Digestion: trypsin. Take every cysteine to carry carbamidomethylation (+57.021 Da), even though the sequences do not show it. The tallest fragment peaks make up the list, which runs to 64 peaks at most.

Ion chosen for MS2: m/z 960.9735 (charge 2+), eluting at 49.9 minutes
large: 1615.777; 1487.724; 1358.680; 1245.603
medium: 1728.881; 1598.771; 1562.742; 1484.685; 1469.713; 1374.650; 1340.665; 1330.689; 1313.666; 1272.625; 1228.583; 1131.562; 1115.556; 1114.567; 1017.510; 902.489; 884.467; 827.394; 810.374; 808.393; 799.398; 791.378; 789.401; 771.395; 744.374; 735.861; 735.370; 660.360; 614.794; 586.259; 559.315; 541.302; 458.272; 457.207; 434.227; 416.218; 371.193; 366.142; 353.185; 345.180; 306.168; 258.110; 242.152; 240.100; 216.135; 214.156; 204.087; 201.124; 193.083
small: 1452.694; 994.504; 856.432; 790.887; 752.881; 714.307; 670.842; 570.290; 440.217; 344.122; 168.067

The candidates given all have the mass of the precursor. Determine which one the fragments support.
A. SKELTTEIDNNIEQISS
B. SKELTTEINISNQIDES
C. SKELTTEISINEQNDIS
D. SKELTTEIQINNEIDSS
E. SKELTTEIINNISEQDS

The answer is A.

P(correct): 99%
Peak annotations: y2 193.083; internal IS 201.124; internal QI-CO 214.156; b2 216.135; internal EQ-H2O 240.100; internal QI 242.152; internal EQ 258.110; y3 306.168; internal DNN 344.122; b3 345.180; internal IEQ-H2O 353.185; internal IEQ 371.193; y4-H2O 416.218; y4 434.227; internal IDNN 457.207; b4 458.272; b5-H2O 541.302; b5 559.315; b11-NH3^2 614.794; b6 660.360; b12-H2O^2 670.842; b13-H2O^2 735.370; b13-NH3^2 735.861; b13^2 744.374; b7-H2O 771.395; b7 789.401; b14-H2O^2 799.398; b14^2 808.393; b15-NH3^2 856.432; b8-H2O 884.467; b8 902.489; b9 1017.510; b10 1131.562; b11-NH3 1228.583; b11 1245.603; a12 1330.689; b12-H2O 1340.665; b12 1358.680; b13-H2O 1469.713; b13 1487.724; b14-NH3 1598.771; b14 1615.777; b15 1728.881